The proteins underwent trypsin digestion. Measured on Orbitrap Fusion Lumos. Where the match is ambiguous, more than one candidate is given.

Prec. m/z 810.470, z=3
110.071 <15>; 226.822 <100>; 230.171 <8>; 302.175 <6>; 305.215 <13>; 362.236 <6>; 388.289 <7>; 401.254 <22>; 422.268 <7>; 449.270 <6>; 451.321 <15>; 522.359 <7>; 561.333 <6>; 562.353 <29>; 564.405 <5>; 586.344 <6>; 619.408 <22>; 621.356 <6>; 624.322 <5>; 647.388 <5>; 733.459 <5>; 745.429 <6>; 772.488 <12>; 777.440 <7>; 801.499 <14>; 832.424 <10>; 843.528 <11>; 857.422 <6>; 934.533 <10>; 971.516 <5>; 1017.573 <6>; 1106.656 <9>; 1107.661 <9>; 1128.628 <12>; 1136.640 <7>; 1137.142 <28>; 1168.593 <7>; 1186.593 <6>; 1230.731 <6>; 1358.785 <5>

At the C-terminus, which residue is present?
Arginine, symbol R.

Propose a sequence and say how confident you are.
[+304.2071]-GSLPIALDEVITDGHK[+304.2071]R
ID confidence: 0.99
Alternatives: nothing close

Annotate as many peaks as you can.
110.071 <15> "immonium H"; 226.822 <100> "none"; 230.171 <8> "none"; 302.175 <6> "none"; 305.215 <13> "cleaved tag"; 362.236 <6> "b1"; 388.289 <7> "none"; 401.254 <22> "y4²⁺"; 422.268 <7> "none"; 449.270 <6> "b2"; 451.321 <15> "none"; 522.359 <7> "none"; 561.333 <6> "none"; 562.353 <29> "b3"; 564.405 <5> "none"; 586.344 <6> "none"; 619.408 <22> "none"; 621.356 <6> "none"; 624.322 <5> "none"; 647.388 <5> "none"; 733.459 <5> "none"; 745.429 <6> "none"; 772.488 <12> "b5"; 777.440 <7> "none"; 801.499 <14> "y4"; 832.424 <10> "none"; 843.528 <11> "b6"; 857.422 <6> "none"; 934.533 <10> "y14²⁺"; 971.516 <5> "none"; 1017.573 <6> "y6"; 1106.656 <9> "none"; 1107.661 <9> "none"; 1128.628 <12> "none"; 1136.640 <7> "none"; 1137.142 <28> "none"; 1168.593 <7> "none"; 1186.593 <6> "none"; 1230.731 <6> "none"; 1358.785 <5> "y9"

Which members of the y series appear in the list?
y4, y6, y9 and y14.

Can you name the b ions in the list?
b1, b2, b3, b5 and b6.